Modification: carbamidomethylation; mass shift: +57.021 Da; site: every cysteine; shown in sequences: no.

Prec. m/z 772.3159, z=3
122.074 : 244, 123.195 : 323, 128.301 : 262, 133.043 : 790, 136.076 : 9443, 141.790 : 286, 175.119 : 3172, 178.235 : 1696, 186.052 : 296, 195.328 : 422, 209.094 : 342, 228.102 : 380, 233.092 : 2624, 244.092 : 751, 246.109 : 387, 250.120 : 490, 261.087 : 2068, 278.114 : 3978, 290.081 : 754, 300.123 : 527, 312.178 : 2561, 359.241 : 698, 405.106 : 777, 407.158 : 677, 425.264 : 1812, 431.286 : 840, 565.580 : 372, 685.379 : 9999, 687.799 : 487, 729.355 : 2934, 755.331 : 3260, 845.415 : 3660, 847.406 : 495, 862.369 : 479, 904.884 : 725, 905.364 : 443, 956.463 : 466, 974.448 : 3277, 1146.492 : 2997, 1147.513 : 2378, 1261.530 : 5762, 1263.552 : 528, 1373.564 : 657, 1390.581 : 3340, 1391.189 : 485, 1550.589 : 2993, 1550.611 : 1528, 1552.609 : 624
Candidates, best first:
- YNETSGICEDGDECPYLHR (prob. 0.99)
Calculated mass: 2313.9267 Da | Precursor error: -0.3 ppm | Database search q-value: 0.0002 | Residues the ladder does not order: Y1-N2, T4-I7, G11-D12, P15-Y16
Explained peaks:
- 685.379: y5
- 136.076: immonium Y
- 1261.530: y10
- 278.114: b2
- 845.415: y6
- 1390.581: y11
- 974.448: y7
- 175.119: y1
- 1146.492: y9
- 1550.589: y12
- 312.178: y2
- 261.087: b2-NH3
- 425.264: y3
- 133.043: immonium C(cam)
- 405.106: internal-CED
- 290.081: internal-CE
- 244.092: internal-NE
- 407.158: b3
- 1373.564: y11-NH3
- 250.120: a2
- 246.109: internal-TSG

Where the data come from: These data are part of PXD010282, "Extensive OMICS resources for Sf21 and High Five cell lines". Organisms in this study: Spodoptera frugiperda and Trichoplusia ni. Experimental condition: strain: High Five; material: cells; extract: tryptic peptides, high pH reversed-phase prefractionated; method: MaxQuant Andromeda peak list, HCD FTMS. The digesting enzyme was trypsin. Note that fragments of known charge are reported as if singly charged.